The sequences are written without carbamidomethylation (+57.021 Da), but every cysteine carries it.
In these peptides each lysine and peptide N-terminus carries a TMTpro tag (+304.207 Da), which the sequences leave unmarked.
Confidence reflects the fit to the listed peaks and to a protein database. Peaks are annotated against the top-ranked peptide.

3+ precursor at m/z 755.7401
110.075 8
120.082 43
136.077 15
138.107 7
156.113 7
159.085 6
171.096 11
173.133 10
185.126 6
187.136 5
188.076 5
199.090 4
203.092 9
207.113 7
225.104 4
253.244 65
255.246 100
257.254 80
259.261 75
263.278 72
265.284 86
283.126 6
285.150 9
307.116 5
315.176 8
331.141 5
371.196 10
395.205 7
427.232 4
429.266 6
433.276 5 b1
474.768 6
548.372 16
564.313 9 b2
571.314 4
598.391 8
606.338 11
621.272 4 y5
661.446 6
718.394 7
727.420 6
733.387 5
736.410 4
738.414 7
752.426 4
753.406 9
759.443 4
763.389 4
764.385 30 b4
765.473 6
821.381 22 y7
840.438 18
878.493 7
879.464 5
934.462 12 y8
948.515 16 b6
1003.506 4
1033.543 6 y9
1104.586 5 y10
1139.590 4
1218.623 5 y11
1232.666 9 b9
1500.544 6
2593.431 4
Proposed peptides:
1. QMAEIAVNAVLTVADMER	fairly confident, 90%
Modified residues: only the fixed ones; Chemical formula: C90[13C]7H166N24[15N]2O31S2; Calculated mass: 2264.1829 Da; Precursor mass error: +6.9 ppm; Share of listed intensity explained: 13%; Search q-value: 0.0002

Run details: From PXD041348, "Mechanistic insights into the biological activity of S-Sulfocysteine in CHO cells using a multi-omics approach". The sample was prepared from Cricetulus griseus. Experimental condition: run type: fraction series; strain: CHO-K1 GS; material: cells; extract: tryptic peptides, high pH reversed-phase fraction; fraction: fraction 3. Cleavage enzyme: trypsin. Instrument: timsTOF Pro.